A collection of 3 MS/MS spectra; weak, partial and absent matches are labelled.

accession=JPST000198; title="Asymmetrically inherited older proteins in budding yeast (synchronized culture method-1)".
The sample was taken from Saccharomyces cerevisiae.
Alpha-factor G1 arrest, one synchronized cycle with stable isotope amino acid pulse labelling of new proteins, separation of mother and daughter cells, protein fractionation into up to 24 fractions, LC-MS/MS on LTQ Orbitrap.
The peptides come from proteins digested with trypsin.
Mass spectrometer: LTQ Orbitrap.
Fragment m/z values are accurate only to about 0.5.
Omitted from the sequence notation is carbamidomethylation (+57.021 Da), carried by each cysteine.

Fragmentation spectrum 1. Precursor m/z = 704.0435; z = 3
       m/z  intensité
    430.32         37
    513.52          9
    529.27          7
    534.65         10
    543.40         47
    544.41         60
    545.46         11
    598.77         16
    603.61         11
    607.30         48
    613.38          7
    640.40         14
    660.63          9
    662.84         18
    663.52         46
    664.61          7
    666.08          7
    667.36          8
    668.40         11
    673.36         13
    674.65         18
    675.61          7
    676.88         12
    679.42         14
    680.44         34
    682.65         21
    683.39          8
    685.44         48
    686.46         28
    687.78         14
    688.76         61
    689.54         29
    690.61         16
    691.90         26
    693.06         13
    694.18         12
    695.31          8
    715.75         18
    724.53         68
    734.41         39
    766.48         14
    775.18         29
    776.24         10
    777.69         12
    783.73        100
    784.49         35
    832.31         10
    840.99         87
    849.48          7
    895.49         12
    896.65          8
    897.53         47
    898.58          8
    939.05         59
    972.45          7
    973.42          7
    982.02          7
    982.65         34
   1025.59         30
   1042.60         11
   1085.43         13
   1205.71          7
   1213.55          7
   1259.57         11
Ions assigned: none made
Leading candidate: not identified

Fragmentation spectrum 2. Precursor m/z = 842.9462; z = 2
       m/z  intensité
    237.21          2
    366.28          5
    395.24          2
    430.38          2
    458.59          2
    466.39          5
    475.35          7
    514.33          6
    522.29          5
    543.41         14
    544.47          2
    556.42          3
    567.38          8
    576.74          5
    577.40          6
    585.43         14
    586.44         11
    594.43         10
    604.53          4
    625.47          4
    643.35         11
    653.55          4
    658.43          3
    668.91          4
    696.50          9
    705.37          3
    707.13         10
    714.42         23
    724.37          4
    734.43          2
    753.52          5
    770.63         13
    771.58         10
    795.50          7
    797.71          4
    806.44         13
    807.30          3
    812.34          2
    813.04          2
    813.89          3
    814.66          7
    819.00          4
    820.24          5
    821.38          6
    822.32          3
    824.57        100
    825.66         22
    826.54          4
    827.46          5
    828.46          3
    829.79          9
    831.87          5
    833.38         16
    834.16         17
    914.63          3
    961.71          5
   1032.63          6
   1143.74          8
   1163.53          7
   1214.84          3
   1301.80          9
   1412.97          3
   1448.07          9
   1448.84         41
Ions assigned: {"914.63": "y8", "1143.74": "y10", "1214.84": "y11", "1301.80": "y12", "1448.84": "y13", "237.21": "b2", "643.35": "b6", "366.28": "b3-H2O", "625.47": "b6-H2O", "753.52": "b7-H2O", "514.33": "a5", "834.16": "prec-H2O²⁺"}
Leading candidate: HVFSATQLAAMFIDK(+6)
Posterior probability: 65%
Not ruled out: something unlisted (prob. 35%)

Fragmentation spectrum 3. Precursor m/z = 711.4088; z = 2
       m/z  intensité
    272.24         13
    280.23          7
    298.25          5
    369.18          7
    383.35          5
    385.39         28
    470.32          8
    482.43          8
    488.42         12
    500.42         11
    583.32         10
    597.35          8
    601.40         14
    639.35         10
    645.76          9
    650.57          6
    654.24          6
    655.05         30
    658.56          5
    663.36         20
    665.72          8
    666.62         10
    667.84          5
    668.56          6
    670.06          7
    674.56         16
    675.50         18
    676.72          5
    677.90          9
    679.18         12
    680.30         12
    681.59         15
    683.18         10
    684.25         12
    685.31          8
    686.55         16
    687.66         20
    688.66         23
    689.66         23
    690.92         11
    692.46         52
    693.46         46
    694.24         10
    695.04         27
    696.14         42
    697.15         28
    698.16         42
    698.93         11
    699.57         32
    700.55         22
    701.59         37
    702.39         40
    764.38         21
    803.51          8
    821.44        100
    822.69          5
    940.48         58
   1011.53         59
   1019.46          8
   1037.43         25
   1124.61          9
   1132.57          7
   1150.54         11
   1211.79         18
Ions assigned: {"940.48": "y8", "1011.53": "y9", "1124.61": "y10", "1211.79": "y11", "655.05": "y12²⁺", "298.25": "b3", "482.43": "b5", "280.23": "b3-H2O", "383.35": "a4", "702.39": "prec-H2O²⁺"}
Leading candidate: IPSIALGTYDIPR(+6)
Posterior probability: 95%
Not ruled out: none
Intensity explained: 20%; Residues whose order the peaks leave open: L6-R13